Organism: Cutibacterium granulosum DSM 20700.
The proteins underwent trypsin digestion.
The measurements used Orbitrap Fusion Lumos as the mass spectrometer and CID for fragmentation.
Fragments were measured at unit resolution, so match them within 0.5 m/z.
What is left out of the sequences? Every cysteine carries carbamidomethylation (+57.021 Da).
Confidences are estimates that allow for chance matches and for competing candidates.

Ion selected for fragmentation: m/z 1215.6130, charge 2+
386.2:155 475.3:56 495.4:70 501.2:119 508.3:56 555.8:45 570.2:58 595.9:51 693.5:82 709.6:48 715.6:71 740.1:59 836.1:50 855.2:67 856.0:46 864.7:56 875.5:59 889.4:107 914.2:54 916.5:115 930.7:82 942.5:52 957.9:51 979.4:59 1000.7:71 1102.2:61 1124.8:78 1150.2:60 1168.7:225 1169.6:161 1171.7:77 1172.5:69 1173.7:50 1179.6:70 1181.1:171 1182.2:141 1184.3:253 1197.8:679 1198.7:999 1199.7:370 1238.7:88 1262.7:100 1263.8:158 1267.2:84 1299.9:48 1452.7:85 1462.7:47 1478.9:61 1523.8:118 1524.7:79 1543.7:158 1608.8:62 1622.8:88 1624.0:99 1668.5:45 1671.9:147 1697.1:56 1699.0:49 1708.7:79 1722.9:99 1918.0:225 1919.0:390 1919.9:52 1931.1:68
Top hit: TIAAGVPVVVASQCYQADVDPNR (strong)
Modified residues: only the fixed ones | Monoisotopic mass: 2429.2009 Da | Precursor error: +4.3 ppm | Bonds covered: 8 of 22 | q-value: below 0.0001 | Order not shown by the fragments: T1-V6, P7-V8, S12-A17, D18-V19, P21-R23
Fragment matches:
| m/z | ion |
|---|---|
| 386.2 | y3 |
| 495.4 | b6-H2O |
| 501.2 | y4 |
| 709.6 | b8 |
| 715.6 | y6 |
| 889.4 | b10-H2O |
| 1452.7 | y12 |
| 1523.8 | y13 |
| 1524.7 | y13 isotope |
| 1622.8 | y14 |
| 1699.0 | b17-NH3 |
| 1918.0 | y17 |